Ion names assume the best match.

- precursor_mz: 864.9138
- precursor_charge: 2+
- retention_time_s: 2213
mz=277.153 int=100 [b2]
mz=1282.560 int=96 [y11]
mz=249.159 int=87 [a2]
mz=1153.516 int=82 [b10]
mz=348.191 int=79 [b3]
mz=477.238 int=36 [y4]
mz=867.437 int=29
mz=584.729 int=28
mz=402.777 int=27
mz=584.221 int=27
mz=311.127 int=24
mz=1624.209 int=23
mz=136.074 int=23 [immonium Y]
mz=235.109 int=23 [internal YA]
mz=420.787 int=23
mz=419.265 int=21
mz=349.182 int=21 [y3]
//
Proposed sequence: LYAVEGNDQYVQSSR (almost certain)
Mods: none
Monoisotopic mass: 1727.8115 Da
Matched intensity: 73%
Backbone bonds with an ion: 6 of 14
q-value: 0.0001
Protein: Sporulation protein RMD8 (RMD8, P43620)
Protein positions: 371-385
Protein's organism: Saccharomyces cerevisiae
Observed mass: 1727.813 Da
Order taken from the database: L1-Y2, E5-Y10, S13-R15

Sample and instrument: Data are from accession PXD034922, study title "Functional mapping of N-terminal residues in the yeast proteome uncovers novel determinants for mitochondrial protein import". Sample species: Saccharomyces cerevisiae. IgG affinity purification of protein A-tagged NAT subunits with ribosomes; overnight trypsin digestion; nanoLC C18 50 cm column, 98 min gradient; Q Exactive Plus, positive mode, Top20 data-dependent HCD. The sample: strain: BY4741; material: cells; genotype: NAT3-protein A tagged; treatment: bait Nat3p (NatB); extract: IgG affinity purification of translating ribosomes (sel-TRAP). The proteins underwent trypsin digestion. Method used for fragmentation: HCD.